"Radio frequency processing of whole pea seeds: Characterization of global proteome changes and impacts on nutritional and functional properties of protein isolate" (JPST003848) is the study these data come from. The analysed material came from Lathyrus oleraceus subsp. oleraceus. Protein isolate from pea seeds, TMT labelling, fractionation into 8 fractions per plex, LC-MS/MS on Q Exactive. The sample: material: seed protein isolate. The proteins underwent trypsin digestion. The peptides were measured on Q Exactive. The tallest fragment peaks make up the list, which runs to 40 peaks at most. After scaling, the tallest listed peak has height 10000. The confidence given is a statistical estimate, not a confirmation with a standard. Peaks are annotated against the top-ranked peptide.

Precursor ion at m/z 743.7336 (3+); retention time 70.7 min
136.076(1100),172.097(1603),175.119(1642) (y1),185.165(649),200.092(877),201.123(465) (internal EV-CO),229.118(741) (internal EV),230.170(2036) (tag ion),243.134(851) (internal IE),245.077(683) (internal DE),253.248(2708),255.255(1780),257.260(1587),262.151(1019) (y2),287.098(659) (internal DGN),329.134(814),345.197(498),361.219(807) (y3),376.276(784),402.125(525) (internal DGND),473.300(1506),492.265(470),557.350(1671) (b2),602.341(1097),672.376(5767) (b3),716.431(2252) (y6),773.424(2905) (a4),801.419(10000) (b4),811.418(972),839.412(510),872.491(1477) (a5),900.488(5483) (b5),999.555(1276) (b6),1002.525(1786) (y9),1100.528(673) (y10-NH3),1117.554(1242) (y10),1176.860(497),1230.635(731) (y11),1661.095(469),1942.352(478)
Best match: (+229.16)-VK(+100.02)DEVVLDGNDIELVSR (prob. 90%)
Theoretical neutral mass: 2228.1739 Da
Matched intensity: 71%
Cleavages seen: 11 of 16
Precursor neutral mass: 2228.179 Da